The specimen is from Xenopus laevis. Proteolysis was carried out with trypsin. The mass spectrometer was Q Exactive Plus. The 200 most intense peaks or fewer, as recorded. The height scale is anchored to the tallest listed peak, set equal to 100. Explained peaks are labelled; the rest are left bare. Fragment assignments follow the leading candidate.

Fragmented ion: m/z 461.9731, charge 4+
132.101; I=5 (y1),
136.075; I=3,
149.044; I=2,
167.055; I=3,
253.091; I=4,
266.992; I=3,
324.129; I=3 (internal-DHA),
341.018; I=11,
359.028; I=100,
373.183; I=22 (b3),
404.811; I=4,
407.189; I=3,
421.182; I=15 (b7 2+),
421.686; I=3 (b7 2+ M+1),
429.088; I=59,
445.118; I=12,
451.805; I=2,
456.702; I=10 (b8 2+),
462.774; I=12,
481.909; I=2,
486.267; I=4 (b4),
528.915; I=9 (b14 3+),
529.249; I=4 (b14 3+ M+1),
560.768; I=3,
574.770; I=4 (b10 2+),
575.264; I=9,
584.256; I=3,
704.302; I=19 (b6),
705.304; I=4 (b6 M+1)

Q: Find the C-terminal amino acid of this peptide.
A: Leucine or isoleucine, L/I.

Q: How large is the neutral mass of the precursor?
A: 1843.863 Da, the result of (m/z minus 1.00728) times 4.

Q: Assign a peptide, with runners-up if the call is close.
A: RTDLCDHAVHIAHDEL
ID confidence: very high, 99%

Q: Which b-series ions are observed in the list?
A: b3, b4, b6, b7, b8, b10 and b14.

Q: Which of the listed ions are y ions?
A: y1.

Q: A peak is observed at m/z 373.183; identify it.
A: At m/z 373.183 the ion is b3, which denotes the first 3 residues (RTD), charge 1+.

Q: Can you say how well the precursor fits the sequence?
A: The error is -0.1 ppm relative to the theoretical m/z of 461.9732.